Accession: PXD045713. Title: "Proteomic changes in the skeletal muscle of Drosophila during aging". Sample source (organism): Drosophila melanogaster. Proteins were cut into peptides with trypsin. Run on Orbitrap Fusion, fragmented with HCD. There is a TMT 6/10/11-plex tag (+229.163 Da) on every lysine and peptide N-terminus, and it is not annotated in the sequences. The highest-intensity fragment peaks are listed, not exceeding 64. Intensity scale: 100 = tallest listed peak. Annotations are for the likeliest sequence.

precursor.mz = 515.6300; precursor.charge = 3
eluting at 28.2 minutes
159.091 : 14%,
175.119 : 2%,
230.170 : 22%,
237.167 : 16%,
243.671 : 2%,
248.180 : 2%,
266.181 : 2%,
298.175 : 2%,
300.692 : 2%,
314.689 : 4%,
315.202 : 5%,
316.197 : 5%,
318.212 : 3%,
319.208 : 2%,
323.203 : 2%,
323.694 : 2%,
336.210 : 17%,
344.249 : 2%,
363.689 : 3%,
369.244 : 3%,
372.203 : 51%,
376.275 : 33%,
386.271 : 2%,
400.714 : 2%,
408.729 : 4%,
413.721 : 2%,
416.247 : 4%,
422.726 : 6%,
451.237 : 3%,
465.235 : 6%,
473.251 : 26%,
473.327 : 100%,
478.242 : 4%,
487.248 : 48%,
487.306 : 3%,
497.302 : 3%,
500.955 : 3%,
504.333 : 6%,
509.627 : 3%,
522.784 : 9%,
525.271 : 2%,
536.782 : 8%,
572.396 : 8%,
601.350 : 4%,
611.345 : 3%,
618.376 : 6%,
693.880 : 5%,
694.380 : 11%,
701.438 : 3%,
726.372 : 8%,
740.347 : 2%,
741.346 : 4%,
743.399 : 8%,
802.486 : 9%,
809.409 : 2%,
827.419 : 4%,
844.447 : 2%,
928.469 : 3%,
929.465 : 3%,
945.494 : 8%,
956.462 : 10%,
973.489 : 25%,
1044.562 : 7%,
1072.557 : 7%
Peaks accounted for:
376.28	y1 +K
473.33	y2 +P
237.17	y2^2
572.40	y3 +V
701.44	y4 +E
802.49	y5 +T
386.27	b1 +R
314.69	b3^2 +QN
743.40	b4 +D
372.20	b4^2
844.45	b5 +T
422.73	b5^2
973.49	b6 +E
487.25	b6^2
1072.56	b7 +V
536.78	b7^2
497.30	b2-NH3
611.35	b3-NH3
726.37	b4-NH3
363.69	b4-NH3^2
827.42	b5-NH3
413.72	b5-H2O^2
956.46	b6-NH3
478.24	b6-H2O^2
945.49	a6
1044.56	a7
509.63	prec-H2O^3
230.17	tag ion
What it could be: {"RQNDTEVPK": "confident"}
PTMs: only the fixed ones | Elemental formula: C60[13C]8H115N17[15N]2O21 | Precursor error: -2.7 ppm | Explained intensity: 70% | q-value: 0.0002 | Taxon: Drosophila melanogaster | Observed mass: 1543.868 Da